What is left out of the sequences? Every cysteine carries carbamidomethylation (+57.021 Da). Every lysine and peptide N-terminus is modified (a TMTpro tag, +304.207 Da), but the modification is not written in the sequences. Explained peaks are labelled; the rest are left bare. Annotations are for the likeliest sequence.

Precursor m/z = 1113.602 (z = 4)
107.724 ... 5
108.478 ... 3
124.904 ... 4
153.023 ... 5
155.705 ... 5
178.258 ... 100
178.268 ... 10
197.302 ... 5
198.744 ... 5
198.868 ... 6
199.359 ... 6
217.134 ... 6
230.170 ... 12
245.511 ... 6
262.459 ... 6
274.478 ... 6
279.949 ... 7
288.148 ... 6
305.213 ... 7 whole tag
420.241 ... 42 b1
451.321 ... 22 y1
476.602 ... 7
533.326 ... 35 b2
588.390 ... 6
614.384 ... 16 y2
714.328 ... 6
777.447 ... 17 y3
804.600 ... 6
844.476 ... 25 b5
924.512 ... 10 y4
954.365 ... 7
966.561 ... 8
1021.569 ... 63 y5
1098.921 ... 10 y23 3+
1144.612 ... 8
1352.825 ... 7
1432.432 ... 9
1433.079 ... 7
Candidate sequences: {"DIPVDSPELKEVLGHSIAQLNAENDHPFYYK": "90%"}
Modified residues: only the fixed ones; Matched intensity: 47%; Cleavages seen: 9 of 30; Species: Mus musculus; Measured neutral mass: 4450.379 Da

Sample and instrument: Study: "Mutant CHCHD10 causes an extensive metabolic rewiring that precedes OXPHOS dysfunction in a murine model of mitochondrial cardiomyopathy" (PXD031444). Organism of origin: Mus musculus. Proteins were subjected to digestion with trypsin. How were the spectra acquired? On Orbitrap Fusion Lumos, using HCD.